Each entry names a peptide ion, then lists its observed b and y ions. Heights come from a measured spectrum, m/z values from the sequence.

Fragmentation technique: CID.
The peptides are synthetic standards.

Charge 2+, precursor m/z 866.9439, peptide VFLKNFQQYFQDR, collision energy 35
- mass=247.1441, height=2 b2
- mass=290.1459, height=3 y2
- mass=360.2282, height=5 b3
- mass=418.2045, height=7 y3
- mass=488.3231, height=2 b4
- mass=503.2794, height=2 b8++
- mass=565.2729, height=20 y4
- mass=566.2645, height=4 y8++
- mass=584.8111, height=4 b9++
- mass=602.3661, height=10 b5
- mass=687.3335, height=47 y10++
- mass=728.3362, height=25 y5
- mass=743.8755, height=62 y11++
- mass=749.4344, height=10 b6
- mass=817.4097, height=16 y12++
- mass=856.3948, height=17 y6
- mass=877.4930, height=3 b7
- mass=984.4534, height=30 y7
- mass=1005.5516, height=7 b8
- mass=1131.5217, height=45 y8
- mass=1168.6150, height=7 b9
- mass=1245.5647, height=100 y9
- mass=1315.6833, height=5 b10
- mass=1373.6597, height=14 y10
- mass=1443.7419, height=3 b11
- mass=1486.7438, height=4 y11
- mass=1558.7689, height=12 b12

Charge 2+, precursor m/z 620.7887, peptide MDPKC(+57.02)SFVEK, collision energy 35
- mass=449.2286, height=2 y7++
- mass=497.7549, height=100 y8++
- mass=609.3243, height=1 y5
- mass=719.2851, height=1 b6
- mass=769.3549, height=7 y6
- mass=994.5026, height=3 y8

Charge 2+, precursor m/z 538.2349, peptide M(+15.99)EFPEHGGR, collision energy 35
- mass=175.1190, height=11 y1
- mass=213.6140, height=5 y4++
- mass=232.1404, height=3 y2
- mass=277.0853, height=20 b2
- mass=278.1353, height=3 y5++
- mass=289.1619, height=11 y3
- mass=326.6617, height=6 y6++
- mass=394.1576, height=2 b6++
- mass=400.1959, height=34 y7++
- mass=422.6683, height=3 b7++
- mass=424.1537, height=52 b3
- mass=426.2208, height=20 y4
- mass=451.1791, height=5 b8++
- mass=464.7172, height=6 y8++
- mass=521.2064, height=72 b4
- mass=555.2634, height=5 y5
- mass=650.2490, height=5 b5
- mass=652.3162, height=100 y6
- mass=787.3079, height=11 b6
- mass=799.3846, height=34 y7
- mass=844.3294, height=2 b7
- mass=901.3509, height=9 b8
- mass=928.4272, height=8 y8

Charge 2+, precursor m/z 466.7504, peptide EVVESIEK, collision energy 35
- mass=147.1128, height=9 y1
- mass=229.1183, height=19 b2
- mass=276.1554, height=10 y2
- mass=328.1867, height=1 b3
- mass=352.6949, height=49 y6++
- mass=389.2395, height=10 y3
- mass=402.2291, height=4 y7++
- mass=457.2293, height=100 b4
- mass=476.2715, height=77 y4
- mass=605.3141, height=59 y5
- mass=657.3454, height=1 b6
- mass=704.3825, height=25 y6
- mass=786.3880, height=8 b7

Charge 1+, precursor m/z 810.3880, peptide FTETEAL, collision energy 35
- mass=249.1234, height=2 b2
- mass=332.1816, height=3 y3
- mass=378.1660, height=7 b3
- mass=433.2293, height=8 y4
- mass=479.2137, height=11 b4
- mass=562.2719, height=9 y5
- mass=608.2562, height=63 b5
- mass=663.3196, height=2 y6
- mass=679.2933, height=100 b6

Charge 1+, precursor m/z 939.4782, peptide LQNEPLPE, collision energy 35
- mass=356.1928, height=2 b3
- mass=455.2500, height=45 y4
- mass=485.2354, height=18 b4
- mass=582.2882, height=2 b5
- mass=584.2926, height=6 y5
- mass=695.3723, height=100 b6
- mass=698.3356, height=11 y6
- mass=792.4250, height=5 b7
- mass=826.3941, height=6 y7

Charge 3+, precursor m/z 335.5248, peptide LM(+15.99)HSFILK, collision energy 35
- mass=130.6021, height=11 y2++
- mass=147.1128, height=16 y1
- mass=187.1441, height=5 y3++
- mass=199.5965, height=9 b3++
- mass=243.1125, height=8 b4++
- mass=260.1969, height=28 y2
- mass=261.1267, height=9 b2
- mass=304.1943, height=25 y5++
- mass=316.6467, height=15 b5++
- mass=373.2809, height=91 y3
- mass=398.1856, height=22 b3
- mass=429.7307, height=9 b7++
- mass=446.2415, height=100 y7++
- mass=485.2177, height=5 b4
- mass=520.3494, height=10 y4
- mass=607.3813, height=7 y5
- mass=632.2861, height=10 b5
- mass=745.3702, height=5 b6

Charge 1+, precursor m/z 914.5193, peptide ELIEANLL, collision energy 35
- mass=356.2180, height=2 b3
- mass=359.2289, height=1 y3
- mass=430.2660, height=2 y4
- mass=485.2606, height=2 b4
- mass=556.2977, height=10 b5
- mass=559.3086, height=10 y5
- mass=670.3406, height=29 b6
- mass=672.3926, height=6 y6
- mass=783.4247, height=100 b7
- mass=785.4767, height=1 y7

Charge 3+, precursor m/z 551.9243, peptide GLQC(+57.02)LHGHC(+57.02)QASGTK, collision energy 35
- mass=171.1128, height=6 b2
- mass=299.1714, height=4 b3
- mass=376.1738, height=5 y7++
- mass=392.2140, height=2 y4
- mass=444.7032, height=6 y8++
- mass=452.2163, height=10 b8++
- mass=459.2020, height=5 b4
- mass=463.2511, height=5 y5
- mass=473.2140, height=19 y9++
- mass=541.7435, height=37 y10++
- mass=572.2861, height=2 b5
- mass=591.3097, height=5 y6
- mass=596.2609, height=3 b10++
- mass=598.2855, height=13 y11++
- mass=631.7795, height=2 b11++
- mass=675.2955, height=1 b12++
- mass=678.3008, height=100 y12++
- mass=703.8063, height=5 b13++
- mass=709.3450, height=12 b6
- mass=742.3301, height=100 y13++
- mass=751.3403, height=12 y7
- mass=754.3301, height=7 b14++
- mass=766.3665, height=2 b7
- mass=888.3992, height=2 y8
- mass=903.4254, height=2 b8
- mass=945.4207, height=3 y9

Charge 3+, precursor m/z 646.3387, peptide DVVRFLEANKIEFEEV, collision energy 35
- mass=247.1288, height=3 y2
- mass=376.1714, height=2 y3
- mass=465.7558, height=2 b8++
- mass=523.2399, height=8 y4
- mass=586.8248, height=6 b10++
- mass=652.2825, height=1 y5
- mass=707.8881, height=37 b12++
- mass=730.4246, height=3 b6
- mass=765.3665, height=4 y6
- mass=781.4223, height=16 b13++
- mass=845.9436, height=53 b14++
- mass=859.4672, height=4 b7
- mass=861.9567, height=2 y14++
- mass=910.4649, height=47 b15++
- mass=911.4909, height=100 y15++
- mass=930.5043, height=2 b8
- mass=1044.5472, height=4 b9

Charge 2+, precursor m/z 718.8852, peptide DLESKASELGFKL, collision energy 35
- mass=229.1183, height=10 b2
- mass=260.1969, height=20 y2
- mass=353.7103, height=1 y6++
- mass=358.1609, height=10 b3
- mass=407.2653, height=7 y3
- mass=430.7034, height=2 b8++
- mass=445.1929, height=12 b4
- mass=464.2867, height=22 y4
- mass=487.2455, height=2 b9++
- mass=496.7924, height=5 y9++
- mass=515.7562, height=7 b10++
- mass=540.3084, height=55 y10++
- mass=573.2878, height=8 b5
- mass=577.3708, height=48 y5
- mass=589.2904, height=3 b11++
- mass=604.8297, height=31 y11++
- mass=644.3250, height=47 b6
- mass=653.3379, height=43 b12++
- mass=661.3718, height=100 y12++
- mass=706.4134, height=12 y6
- mass=731.3570, height=13 b7
- mass=793.4454, height=41 y7
- mass=860.3996, height=30 b8
- mass=864.4825, height=87 y8
- mass=973.4836, height=26 b9
- mass=992.5775, height=26 y9
- mass=1030.5051, height=21 b10
- mass=1079.6095, height=53 y10
- mass=1177.5735, height=80 b11
- mass=1208.6521, height=12 y11
- mass=1305.6685, height=3 b12